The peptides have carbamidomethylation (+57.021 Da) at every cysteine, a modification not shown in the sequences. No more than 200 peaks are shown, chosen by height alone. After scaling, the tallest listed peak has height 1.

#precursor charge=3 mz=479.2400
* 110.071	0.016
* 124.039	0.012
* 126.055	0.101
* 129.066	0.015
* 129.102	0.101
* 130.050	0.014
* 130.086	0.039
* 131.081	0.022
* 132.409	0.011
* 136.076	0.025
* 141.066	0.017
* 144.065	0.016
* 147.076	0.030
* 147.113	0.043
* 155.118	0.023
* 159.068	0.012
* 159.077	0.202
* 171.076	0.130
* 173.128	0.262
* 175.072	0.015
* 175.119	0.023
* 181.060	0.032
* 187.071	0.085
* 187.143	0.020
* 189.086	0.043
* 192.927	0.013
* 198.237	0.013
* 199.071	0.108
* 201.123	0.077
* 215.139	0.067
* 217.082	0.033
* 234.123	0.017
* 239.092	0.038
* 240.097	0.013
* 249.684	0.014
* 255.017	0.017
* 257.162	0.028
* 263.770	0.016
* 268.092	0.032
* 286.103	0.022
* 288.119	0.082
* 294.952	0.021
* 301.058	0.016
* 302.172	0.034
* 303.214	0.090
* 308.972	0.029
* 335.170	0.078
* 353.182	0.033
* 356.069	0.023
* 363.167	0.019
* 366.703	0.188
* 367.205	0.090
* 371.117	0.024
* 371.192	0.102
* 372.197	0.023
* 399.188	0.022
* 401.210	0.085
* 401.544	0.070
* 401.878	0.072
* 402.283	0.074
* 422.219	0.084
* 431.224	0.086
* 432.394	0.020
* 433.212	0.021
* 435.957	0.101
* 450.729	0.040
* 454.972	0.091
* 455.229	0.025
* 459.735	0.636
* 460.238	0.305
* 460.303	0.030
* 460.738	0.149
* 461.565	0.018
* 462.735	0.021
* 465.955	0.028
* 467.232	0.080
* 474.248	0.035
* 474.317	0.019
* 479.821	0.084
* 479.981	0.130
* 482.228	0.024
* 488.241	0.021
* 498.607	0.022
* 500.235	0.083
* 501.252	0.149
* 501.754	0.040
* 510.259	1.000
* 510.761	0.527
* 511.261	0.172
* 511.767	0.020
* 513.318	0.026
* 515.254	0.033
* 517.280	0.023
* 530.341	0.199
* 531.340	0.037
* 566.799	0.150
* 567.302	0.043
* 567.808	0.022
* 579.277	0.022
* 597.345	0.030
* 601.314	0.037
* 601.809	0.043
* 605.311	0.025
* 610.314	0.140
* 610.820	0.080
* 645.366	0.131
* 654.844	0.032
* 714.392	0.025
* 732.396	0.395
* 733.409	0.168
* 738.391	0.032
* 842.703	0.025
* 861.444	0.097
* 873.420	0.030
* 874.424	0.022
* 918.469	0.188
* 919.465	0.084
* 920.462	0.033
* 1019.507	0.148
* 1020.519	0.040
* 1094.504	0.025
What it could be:
#1 ESSLTGESDQVRK - very high
Elemental formula: C57H98N18O25
Monoisotopic mass: 1434.6951 Da
Precursor error: +2.2 ppm
Cleavages seen: 11 of 12
From protein: Plasma membrane calcium-transporting ATPase 2 (ATP2B2, Q01814)
Taxon: Homo sapiens
Residues whose order the peaks leave open: E1-S2
Ions assigned: [(129.102, "y1-H2O+"), (130.086, "y1-NH3+"), (131.081, "internal-TG-CO"), (141.066, "internal-TG-H2O"), (147.076, "internal-SS-CO"), (147.113, "y1+"), (159.077, "internal-TG"), (173.128, "internal-SL-CO"), (175.072, "internal-SS"), (187.071, "internal-GE"), (187.143, "internal-LT-CO"), (189.086, "a2+"), (199.071, "b2-H2O+"), (201.123, "internal-SL"), (215.139, "internal-LT"), (217.082, "b2+"), (257.162, "y4-NH3++"), (286.103, "b3-H2O+"), (288.119, "internal-TGE"), (302.172, "internal-SLT"), (303.214, "y2+"), (366.703, "y6++"), (367.205, "y6++ isotope"), (399.188, "b4-H2O+"), (402.283, "y3+"), (422.219, "y7-H2O++"), (431.224, "y7++"), (450.729, "y8-H2O++"), (459.735, "y8++"), (460.238, "y8++ isotope"), (460.738, "y8++ 2nd isotope"), (500.235, "b5-H2O+"), (501.252, "y9-H2O++"), (501.754, "y9-H2O++ isotope"), (510.259, "y9++"), (510.761, "y9++ isotope"), (511.261, "y9++ 2nd isotope"), (511.767, "y9++ 3rd isotope"), (513.318, "y4-NH3+"), (530.341, "y4+"), (531.340, "y4+ isotope"), (566.799, "y10++"), (567.302, "y10++ isotope"), (567.808, "y10++ 2nd isotope"), (601.314, "y11-H2O++"), (601.809, "y11-NH3++"), (610.314, "y11++"), (610.820, "y11++ isotope"), (645.366, "y5+"), (714.392, "y6-H2O+"), (732.396, "y6+"), (861.444, "y7+"), (918.469, "y8+"), (919.465, "y8+ isotope"), (920.462, "y8+ 2nd isotope"), (1019.507, "y9+"), (1020.519, "y9+ isotope")]

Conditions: The sample originates from Homo sapiens. Spectra were acquired by HCD fragmentation.